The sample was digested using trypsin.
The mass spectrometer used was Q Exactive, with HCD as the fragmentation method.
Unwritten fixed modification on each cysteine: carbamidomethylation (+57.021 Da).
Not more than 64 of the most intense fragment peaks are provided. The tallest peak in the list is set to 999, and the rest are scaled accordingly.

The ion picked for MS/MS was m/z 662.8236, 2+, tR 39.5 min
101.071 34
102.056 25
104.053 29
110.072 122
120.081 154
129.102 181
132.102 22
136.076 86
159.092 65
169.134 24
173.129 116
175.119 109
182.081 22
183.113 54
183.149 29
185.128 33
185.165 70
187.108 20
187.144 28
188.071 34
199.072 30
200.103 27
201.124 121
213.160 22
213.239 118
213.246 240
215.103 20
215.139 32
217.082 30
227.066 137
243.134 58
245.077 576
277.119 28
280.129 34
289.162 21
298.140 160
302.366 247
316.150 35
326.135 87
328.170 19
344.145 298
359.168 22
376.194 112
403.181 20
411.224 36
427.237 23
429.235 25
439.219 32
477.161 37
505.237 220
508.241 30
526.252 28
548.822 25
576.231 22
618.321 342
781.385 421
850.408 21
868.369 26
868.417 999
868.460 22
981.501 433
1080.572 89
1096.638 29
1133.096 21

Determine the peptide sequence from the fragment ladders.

The 2+ precursor ion, m/z 662.8236, has neutral mass 1323.633 Da.

y series, reading in from the C-terminus, initial value water plus a proton (19.018):
y1 175.119: +156.101 = R
y2 289.162: +114.043 = N
y3 376.194: +87.032 = S
y4 505.237: +129.043 = E
y5 618.321: +113.084 = L/I
y6 781.385: +163.064 = Y
y7 868.417: +87.032 = S
y8 981.501: +113.084 = L/I
y9 1080.572: +99.071 = V
Taking the last y ion from MH+ leaves 244.07 = a gap that could be D + E

Reading the b ions from the N-terminus, with a proton (1.007) as the start:
b2 245.077: +244.070 = a gap that could be D + E, or M(+15.99) + P
b3 344.145: +99.068 = V

Result: <244.070>VLSYLESNR, incomplete where a mass is shown. L = Leu or Ile.

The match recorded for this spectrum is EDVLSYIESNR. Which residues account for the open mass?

244.070: ED, 244.070 by calculation
Peptide mass: 1323.631 Da (calculated).

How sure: 99%
Matched peaks: 102.056 (a1); 136.076 (immonium Y); 173.129 (int. LS-CO); 175.119 (y1); 183.113 (int. LS-H2O); 185.165 (int. VL-CO); 187.108 (int. DV-CO); 201.124 (int. LS); 213.160 (int. VL); 215.103 (int. DV); 215.139 (int. IE-CO); 217.082 (a2); 227.066 (b2-H2O); 243.134 (int. IE); 245.077 (b2); 289.162 (y2); 316.150 (a3); 326.135 (b3-H2O); 344.145 (b3); 359.168 (y3-NH3); 376.194 (y3); 439.219 (b4-H2O); 505.237 (y4); 526.252 (b5-H2O); 618.321 (y5); 781.385 (y6); 850.408 (y7-H2O); 868.417 (y7); 981.501 (y8); 1080.572 (y9)